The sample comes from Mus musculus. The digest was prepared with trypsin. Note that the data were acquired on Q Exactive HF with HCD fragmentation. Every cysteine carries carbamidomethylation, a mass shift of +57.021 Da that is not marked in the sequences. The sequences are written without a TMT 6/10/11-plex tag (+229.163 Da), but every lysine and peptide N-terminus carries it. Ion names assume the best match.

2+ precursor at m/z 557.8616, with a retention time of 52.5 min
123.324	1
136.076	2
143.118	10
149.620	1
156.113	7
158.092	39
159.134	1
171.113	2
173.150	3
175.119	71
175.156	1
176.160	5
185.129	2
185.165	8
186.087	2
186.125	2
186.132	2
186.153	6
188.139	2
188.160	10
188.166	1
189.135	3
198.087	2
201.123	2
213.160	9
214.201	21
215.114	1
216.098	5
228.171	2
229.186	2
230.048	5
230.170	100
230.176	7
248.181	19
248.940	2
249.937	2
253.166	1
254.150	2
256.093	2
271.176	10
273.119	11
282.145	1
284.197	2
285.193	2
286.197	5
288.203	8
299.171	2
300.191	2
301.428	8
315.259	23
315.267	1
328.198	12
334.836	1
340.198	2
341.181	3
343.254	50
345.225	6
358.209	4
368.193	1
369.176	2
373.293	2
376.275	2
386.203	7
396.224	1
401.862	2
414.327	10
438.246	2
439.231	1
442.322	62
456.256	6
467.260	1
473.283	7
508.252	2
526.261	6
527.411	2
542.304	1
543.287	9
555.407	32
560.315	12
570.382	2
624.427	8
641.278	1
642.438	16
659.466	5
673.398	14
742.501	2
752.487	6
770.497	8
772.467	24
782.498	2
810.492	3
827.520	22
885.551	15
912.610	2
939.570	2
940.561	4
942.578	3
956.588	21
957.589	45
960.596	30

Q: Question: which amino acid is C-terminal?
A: Arginine, i.e. R.

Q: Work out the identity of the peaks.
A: 143.118 is internal GL-28; 158.092 is y1-17; 171.113 is internal GL; 175.119 is y1; 185.165 is internal VI-28; 186.087 is internal QG; 198.087 is internal SQ-18; 201.123 is internal IS; 213.160 is internal VI; 216.098 is internal SQ; 230.170 is cleaved tag; 271.176 is y2-17; 273.119 is internal SQG; 288.203 is y2; 299.171 is internal QGL; 300.191 is internal VIS; 315.259 is a1; 328.198 is y3-17; 343.254 is b1; 345.225 is y3; 386.203 is internal ISQG; 414.327 is a2; 442.322 is b2; 456.256 is y4-17; 473.283 is y4; 527.411 is a3; 542.304 is y5-18; 543.287 is y5-17; 555.407 is b3; 560.315 is y5; 624.427 is b4-18; 642.438 is b4; 673.398 is y6; 742.501 is a5; 752.487 is b5-18; 770.497 is b5; 772.467 is y7; 810.492 is b6-17; 827.520 is b6

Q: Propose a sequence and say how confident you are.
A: LVISQGLR (prob. 0.99)

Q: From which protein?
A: Mitochondrial potassium channel ATP-binding subunit (Abcb8, Q9CXJ4), residues 250 to 257.

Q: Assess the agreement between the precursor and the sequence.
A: Calc. m/z 557.8609, error +1.2 ppm.

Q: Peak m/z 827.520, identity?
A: The ion at m/z 827.520 is b6, corresponding to the first 6 residues (LVISQG), charge 1+.